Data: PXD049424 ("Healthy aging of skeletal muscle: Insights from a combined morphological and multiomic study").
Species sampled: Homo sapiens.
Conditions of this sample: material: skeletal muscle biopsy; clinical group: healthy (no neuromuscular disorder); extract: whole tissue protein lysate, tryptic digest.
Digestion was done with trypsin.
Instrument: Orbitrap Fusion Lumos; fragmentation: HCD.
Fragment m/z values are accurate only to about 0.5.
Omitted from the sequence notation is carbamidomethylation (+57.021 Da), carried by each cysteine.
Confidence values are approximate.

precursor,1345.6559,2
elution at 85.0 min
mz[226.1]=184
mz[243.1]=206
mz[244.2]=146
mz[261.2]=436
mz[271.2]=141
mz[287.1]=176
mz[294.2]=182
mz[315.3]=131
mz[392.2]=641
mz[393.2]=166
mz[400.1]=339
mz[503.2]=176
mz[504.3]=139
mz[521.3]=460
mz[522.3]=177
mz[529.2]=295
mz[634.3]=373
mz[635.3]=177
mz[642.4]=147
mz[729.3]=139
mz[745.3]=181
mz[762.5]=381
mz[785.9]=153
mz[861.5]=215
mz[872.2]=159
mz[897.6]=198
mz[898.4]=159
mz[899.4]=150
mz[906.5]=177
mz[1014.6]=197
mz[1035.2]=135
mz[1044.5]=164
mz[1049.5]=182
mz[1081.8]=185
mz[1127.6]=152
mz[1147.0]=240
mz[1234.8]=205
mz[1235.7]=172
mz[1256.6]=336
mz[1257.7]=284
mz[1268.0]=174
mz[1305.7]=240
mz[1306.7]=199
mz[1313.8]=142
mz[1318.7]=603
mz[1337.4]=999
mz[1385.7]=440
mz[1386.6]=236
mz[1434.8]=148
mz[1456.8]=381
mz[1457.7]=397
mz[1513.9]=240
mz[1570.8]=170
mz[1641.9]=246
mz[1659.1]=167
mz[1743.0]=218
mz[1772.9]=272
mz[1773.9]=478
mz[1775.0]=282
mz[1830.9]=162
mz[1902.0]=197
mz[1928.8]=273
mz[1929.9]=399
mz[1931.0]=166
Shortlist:
* [Formyl]-ELEEISERLEEAGGATSVQIEMNK | favoured, 70%
* another sequence or form | outside chance, 30%
Measured neutral mass: 2689.297 Da
Fragment annotation:
* 392.2 = y3
* 521.3 = y4
* 1385.7 = b11
* 261.2 = y2
* 1929.9 = b18 isotope
* 1457.7 = b12 isotope
* 1456.8 = b12
* 762.5 = y6
* 634.3 = y5
* 400.1 = b3
* 1256.6 = b10
* 529.2 = b4
* 1257.7 = b10 isotope
* 1928.8 = b18
* 1641.9 = b15
* 1305.7 = y13
* 1513.9 = b13
* 1386.6 = b11 isotope
* 1743.0 = b16
* 861.5 = y7
* 243.1 = a2
* 1234.8 = y12
* 1306.7 = y13 isotope
* 1014.6 = b8
* 1081.8 = y20++
* 1049.5 = y9
* 745.3 = y6-NH3
* 635.3 = y5 isotope
* 522.3 = y4 isotope
* 503.2 = y4-H2O
* 1235.7 = y12 isotope
* 1570.8 = b14
* 393.2 = y3 isotope
* 872.2 = b16++
* 785.9 = b14++
* 1127.6 = b9
* 1434.8 = y14
* 642.4 = b5
* 271.2 = b2
* 729.3 = b6